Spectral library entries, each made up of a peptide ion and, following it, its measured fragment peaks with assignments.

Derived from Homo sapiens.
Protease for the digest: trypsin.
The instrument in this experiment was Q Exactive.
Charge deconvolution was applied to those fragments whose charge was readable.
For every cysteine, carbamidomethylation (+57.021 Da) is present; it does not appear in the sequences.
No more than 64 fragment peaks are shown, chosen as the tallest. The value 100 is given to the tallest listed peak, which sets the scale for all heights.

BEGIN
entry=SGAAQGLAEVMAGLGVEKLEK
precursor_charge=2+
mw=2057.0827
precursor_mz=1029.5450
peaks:
(216.10) 1 = b3 | (241.12) 1 |
(243.14) 1 | (287.13) 3 = b4 |
(304.16) 4 | (359.20) 1 |
(384.15) 1 | (400.21) 1 |
(415.19) 1 = b5 | (417.19) 1 |
(426.24) 1 | (454.20) 2 = b6-H2O |
(472.21) 5 = b6 | (482.22) 1 |
(497.24) 3 | (499.24) 2 |
(499.32) 1 = y4-H2O | (514.26) 1 |
(515.25) 1 | (517.33) 3 = y4 |
(540.28) 1 | (550.26) 2 |
(557.30) 7 = a7 | (567.29) 2 = b7-H2O |
(568.28) 3 = b7-NH3 | (585.30) 7 = b7 |
(606.31) 1 | (612.32) 1 |
(639.32) 2 = b8-NH3 | (646.38) 5 = y5 |
(656.34) 9 = b8 | (672.33) 1 |
(674.34) 1 | (768.35) 1 = b9-NH3 |
(785.38) 6 = b9 | (802.46) 3 = y7 |
(803.47) 4 | (822.96) 2 |
(878.97) 1 | (884.45) 9 = b10 |
(915.56) 2 = y8 | (972.58) 3 = y9 |
(1015.48) 1 = b11 | (1020.54) 2 = precursor-H2O²⁺ |
(1043.61) 2 = y10 | (1771.98) 4 = y17 |
(1783.93) 2 | (1843.02) 3 = y18 |
(1911.99) 3 = b20 | (1915.04) 2 |
(2058.09) 100 = precursor
END
Probability: 0.99